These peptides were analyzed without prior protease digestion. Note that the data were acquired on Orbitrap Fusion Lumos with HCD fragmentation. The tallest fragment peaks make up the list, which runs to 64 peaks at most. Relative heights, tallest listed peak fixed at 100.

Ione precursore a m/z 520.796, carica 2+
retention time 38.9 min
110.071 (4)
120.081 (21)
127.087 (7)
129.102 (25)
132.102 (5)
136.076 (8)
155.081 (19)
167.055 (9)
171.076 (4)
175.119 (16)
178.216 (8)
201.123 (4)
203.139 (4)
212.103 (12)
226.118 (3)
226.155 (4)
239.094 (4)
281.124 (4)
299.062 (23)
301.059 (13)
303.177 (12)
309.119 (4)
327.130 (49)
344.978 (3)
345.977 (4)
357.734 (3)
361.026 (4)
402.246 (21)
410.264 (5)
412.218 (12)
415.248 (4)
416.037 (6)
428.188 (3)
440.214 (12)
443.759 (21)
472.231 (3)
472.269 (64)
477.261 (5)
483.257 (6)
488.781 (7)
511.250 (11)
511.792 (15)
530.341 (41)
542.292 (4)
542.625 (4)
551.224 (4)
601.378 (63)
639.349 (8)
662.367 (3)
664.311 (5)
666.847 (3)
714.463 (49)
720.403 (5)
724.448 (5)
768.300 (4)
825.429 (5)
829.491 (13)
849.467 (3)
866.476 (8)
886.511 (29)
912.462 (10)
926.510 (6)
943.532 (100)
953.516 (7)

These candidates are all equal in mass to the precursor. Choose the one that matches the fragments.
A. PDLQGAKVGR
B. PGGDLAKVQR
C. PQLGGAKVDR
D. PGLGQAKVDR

PGGDLAKVQR, candidate B. The matched b and y ions number 6 for A, 20 for B, 5 for C and 7 for D.

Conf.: near certain, 99%
Ion assignments: y(9) at 943.53; y(9)++ at 472.27; y(5) at 601.38; b(4) at 327.13; y(6) at 714.46; y(4) at 530.34; y(8) at 886.51; y(8)++ at 443.76; y(3) at 402.25; b(2) at 155.08; y(1) at 175.12; prec-H2O++ at 511.79; y(7) at 829.49; b(5) at 440.21; y(2) at 303.18; b(3) at 212.10; a(5) at 412.22; b(6) at 511.25; b(7) at 639.35; b(9) at 866.48; a(2) at 127.09; y(9)-NH3 at 926.51; a(6) at 483.26; b(8)-H2O at 720.40; y(7)++ at 415.25; b(4)-H2O at 309.12; y(6)++ at 357.73